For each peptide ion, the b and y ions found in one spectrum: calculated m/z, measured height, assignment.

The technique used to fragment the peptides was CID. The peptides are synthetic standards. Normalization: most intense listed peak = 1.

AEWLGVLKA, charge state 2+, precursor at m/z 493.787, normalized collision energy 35
201.09:0.345 [b2]
218.15:0.177 [y2]
331.23:0.168 [y3]
387.17:0.433 [b3]
393.75:0.183 [y7++]
430.30:0.074 [y4]
449.26:1.000 [b8++]
458.27:0.030 [y8++]
487.32:0.567 [y5]
500.25:0.299 [b4]
557.27:0.125 [b5]
600.41:0.221 [y6]
656.34:0.570 [b6]
769.42:0.771 [b7]
786.49:0.838 [y7]
897.52:0.084 [b8]
915.53:0.003 [y8]

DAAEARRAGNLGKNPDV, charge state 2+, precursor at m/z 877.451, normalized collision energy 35
258.11:0.001 [b3]
330.17:0.010 [y3]
387.15:0.002 [b4]
421.22:0.001 [b8++]
428.73:0.001 [y8++]
444.21:0.007 [y4]
457.24:0.001 [y9++]
458.19:0.005 [b5]
506.75:0.005 [b10++]
563.29:0.003 [b11++]
570.81:0.001 [y11++]
572.30:0.005 [y5]
591.80:0.004 [b12++]
614.29:0.009 [b6]
629.33:0.008 [y6]
648.86:0.011 [y12++]
655.85:0.035 [b13++]
684.38:0.132 [y13++]
712.87:0.058 [b14++]
742.41:0.007 [y7]
748.90:0.003 [y14++]
761.40:0.215 [b15++]
770.39:0.139 [b7]
784.42:0.018 [y15++]
818.91:1.000 [b16++]
819.94:0.502 [y16++]
841.43:0.012 [b8]
856.45:0.013 [y8]
898.45:0.004 [b9]
913.47:0.005 [y9]
984.51:0.007 [y10]
1012.49:0.006 [b10]
1125.58:0.002 [b11]
1140.61:0.013 [y11]
1182.60:0.007 [b12]
1296.71:0.001 [y12]
1310.69:0.001 [b13]
1367.75:0.001 [y13]

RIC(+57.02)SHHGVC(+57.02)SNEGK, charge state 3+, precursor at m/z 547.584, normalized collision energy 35
204.13:0.156 [y2]
259.13:0.013 [b4++]
327.66:0.059 [b5++]
333.18:0.036 [y3]
347.64:0.020 [y6++]
396.19:0.194 [b6++]
397.18:0.120 [y7++]
424.70:0.109 [b7++]
425.69:0.039 [y8++]
430.22:0.215 [b3]
447.22:0.060 [y4]
494.22:1.000 [y9++]
517.26:0.204 [b4]
534.25:0.168 [y5]
562.75:0.034 [y10++]
654.31:0.948 [b5]
686.28:0.164 [y12++]
694.28:0.125 [y6]
719.31:0.651 [b12++]
742.82:0.046 [y13++]
747.82:0.435 [b13++]
791.37:0.200 [b6]
793.35:0.095 [y7]
848.39:0.070 [b7]
850.37:0.451 [y8]
987.43:0.042 [y9]

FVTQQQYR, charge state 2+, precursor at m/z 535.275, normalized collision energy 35
175.12:0.058 [y1]
247.14:0.268 [b2]
338.18:0.137 [y2]
348.19:0.091 [b3]
361.68:0.021 [y5++]
412.21:0.496 [y6++]
461.74:0.071 [y7++]
466.24:0.127 [y3]
476.25:0.081 [b4]
594.30:0.221 [y4]
604.31:0.068 [b5]
722.36:0.174 [y5]
732.37:0.088 [b6]
823.41:1.000 [y6]
895.43:0.042 [b7]
922.47:0.021 [y7]

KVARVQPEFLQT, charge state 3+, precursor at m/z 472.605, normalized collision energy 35
150.11:0.001 [b3++]
228.16:0.019 [b4++]
228.17:0.019 [b2]
248.12:0.038 [y2]
299.21:0.010 [b3]
341.72:0.036 [b6++]
361.21:0.009 [y3]
390.25:0.075 [b7++]
455.31:0.536 [b4]
528.30:0.122 [b9++]
554.38:0.043 [b5]
559.30:0.029 [y9++]
584.85:0.453 [b10++]
637.32:0.143 [y5]
644.36:0.109 [y11++]
648.87:1.000 [b11++]
682.44:0.016 [b6]
734.37:0.004 [y6]
779.49:0.004 [b7]
862.43:0.001 [y7]
908.53:0.001 [b8]
1055.60:0.001 [b9]
1117.60:0.001 [y9]

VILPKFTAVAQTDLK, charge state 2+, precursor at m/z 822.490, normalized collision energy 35
260.20:0.057 [y2]
326.24:0.020 [b3]
375.22:0.016 [y3]
400.26:0.005 [b7++]
423.24:0.003 [y8++]
423.30:0.003 [b4]
476.27:0.041 [y4]
485.31:0.014 [b9++]
547.30:0.007 [y10++]
551.39:0.013 [b5]
604.33:0.040 [y5]
659.87:1.000 [y12++]
675.37:0.128 [y6]
698.46:0.038 [b6]
749.44:0.021 [b14++]
774.44:0.083 [y7]
799.51:0.040 [b7]
845.47:0.075 [y8]
870.54:0.023 [b8]
946.52:0.167 [y9]
969.61:0.036 [b9]
1040.65:0.015 [b10]
1093.59:0.174 [y10]
1168.71:0.010 [b11]
1221.68:0.015 [y11]
1269.76:0.002 [b12]
1318.74:0.114 [y12]
1384.78:0.025 [b13]
1431.82:0.008 [y13]
1497.87:0.005 [b14]
1544.90:0.001 [y14]

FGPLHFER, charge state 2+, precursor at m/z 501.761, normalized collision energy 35
175.12:0.064 [y1]
205.10:0.028 [b2]
276.65:0.004 [b5++]
294.65:0.112 [y4++]
302.15:0.102 [b3]
304.16:0.053 [y2]
350.18:0.001 [b6++]
351.19:0.016 [y5++]
399.72:1.000 [y6++]
415.23:0.038 [b4]
428.23:0.498 [y7++]
451.23:0.269 [y3]
552.29:0.152 [b5]
588.29:0.545 [y4]
699.36:0.042 [b6]
701.37:0.082 [y5]
798.43:0.100 [y6]
828.40:0.075 [b7]
855.45:0.039 [y7]

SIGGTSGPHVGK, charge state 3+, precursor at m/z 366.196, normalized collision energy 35
147.11:0.001 [y1]
152.10:0.001 [y3++]
201.12:0.162 [b2]
204.13:0.005 [y2]
258.14:0.005 [b3]
269.16:0.001 [y5++]
297.67:0.001 [y6++]
303.20:0.003 [y3]
315.17:0.001 [b4]
341.19:0.003 [y7++]
391.71:0.006 [y8++]
420.22:0.020 [y9++]
440.26:0.037 [y4]
448.73:1.000 [y10++]
475.74:0.003 [b11++]
505.27:0.005 [y11++]
537.31:0.002 [y5]
560.27:0.001 [b7]
594.34:0.005 [y6]
681.37:0.002 [y7]

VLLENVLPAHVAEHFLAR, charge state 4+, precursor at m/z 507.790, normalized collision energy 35
175.12:0.019 [y1]
180.12:0.004 [y3++]
213.16:0.202 [b2]
215.13:0.027 [y5+++]
246.16:0.011 [y2]
258.14:0.001 [y6+++]
322.19:0.016 [y5++]
326.24:0.039 [b3]
359.24:0.015 [y3]
360.53:0.009 [y9+++]
384.21:0.007 [y10+++]
386.71:0.003 [y6++]
416.56:0.403 [y11+++]
422.23:0.011 [y7++]
454.25:0.061 [y12+++]
455.29:0.408 [b4]
471.76:0.028 [y8++]
487.28:0.074 [y13+++]
508.28:0.001 [b14+++]
525.29:0.150 [y14+++]
540.29:0.029 [y9++]
543.82:0.010 [b10++]
557.31:0.013 [b15+++]
568.31:0.322 [y15+++]
569.33:0.099 [b5]
575.81:0.011 [y10++]
593.35:0.002 [b11++]
595.00:0.025 [b16+++]
618.68:0.006 [b17+++]
624.34:1.000 [y11++]
643.70:0.306 [y17+++]
668.40:0.170 [b6]
680.88:0.272 [y12++]
693.39:0.006 [b13++]
730.41:0.063 [y13++]
761.92:0.006 [b14++]
772.41:0.005 [y6]
781.48:0.031 [b7]
787.43:0.283 [y14++]
835.46:0.001 [b15++]
843.45:0.012 [y7]
851.95:0.017 [y15++]
878.53:0.001 [b8]
908.50:0.001 [y16++]
927.52:0.003 [b17++]
942.52:0.003 [y8]
1247.66:0.001 [y11]

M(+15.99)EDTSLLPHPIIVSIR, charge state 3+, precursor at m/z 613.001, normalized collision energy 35
175.12:0.004 [y1]
188.12:0.001 [y3++]
277.09:0.093 [b2]
288.20:0.009 [y2]
294.20:0.004 [y5++]
375.24:0.023 [y3]
392.11:0.093 [b3]
399.27:0.114 [y7++]
467.80:0.153 [y8++]
474.30:0.027 [y4]
493.16:0.080 [b4]
516.32:0.418 [y9++]
520.74:0.097 [b9++]
569.27:0.047 [b10++]
572.86:0.295 [y10++]
580.19:0.065 [b5]
587.39:0.102 [y5]
629.41:0.212 [y11++]
672.92:0.233 [y12++]
682.35:0.011 [b12++]
693.28:0.067 [b6]
700.47:0.027 [y6]
723.45:0.517 [y13++]
731.88:0.010 [b13++]
775.40:0.011 [b14++]
780.96:1.000 [y14++]
797.52:0.466 [y7]
806.36:0.108 [b7]
831.94:0.005 [b15++]
845.48:0.140 [y15++]
903.41:0.009 [b8]
934.58:0.024 [y8]
1031.64:0.158 [y9]
1040.47:0.031 [b9]
1137.52:0.002 [b10]
1144.72:0.005 [y10]
1250.61:0.001 [b11]
1257.80:0.001 [y11]
1344.84:0.001 [y12]
1549.79:0.001 [b14]